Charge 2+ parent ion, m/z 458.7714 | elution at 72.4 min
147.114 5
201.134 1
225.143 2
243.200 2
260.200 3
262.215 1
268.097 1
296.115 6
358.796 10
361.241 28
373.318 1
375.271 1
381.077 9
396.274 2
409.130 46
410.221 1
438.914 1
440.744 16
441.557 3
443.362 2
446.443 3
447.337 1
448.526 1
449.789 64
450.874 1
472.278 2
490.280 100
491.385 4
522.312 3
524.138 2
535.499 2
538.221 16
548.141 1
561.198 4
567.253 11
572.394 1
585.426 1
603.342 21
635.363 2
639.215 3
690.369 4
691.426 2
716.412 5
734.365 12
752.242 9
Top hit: EALLETIK
Chance of being right: 0.98
Modified residues: none
Share of listed intensity explained: 33%
Bonds covered: 4 of 7
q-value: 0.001
Measured neutral mass: 915.528 Da
Stretches of unproven order: E1-L4
Identified fragments: 490.28: y4; 361.24: y3; 147.11: y1; 260.20: y2; 472.28: y4-H2O

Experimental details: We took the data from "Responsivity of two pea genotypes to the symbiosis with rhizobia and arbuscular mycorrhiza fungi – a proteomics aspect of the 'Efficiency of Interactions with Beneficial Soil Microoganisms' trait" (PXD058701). Sample source (organism): Lathyrus oleraceus. For digestion, trypsin was used. Which instrument and fragmentation? LTQ Orbitrap and CID.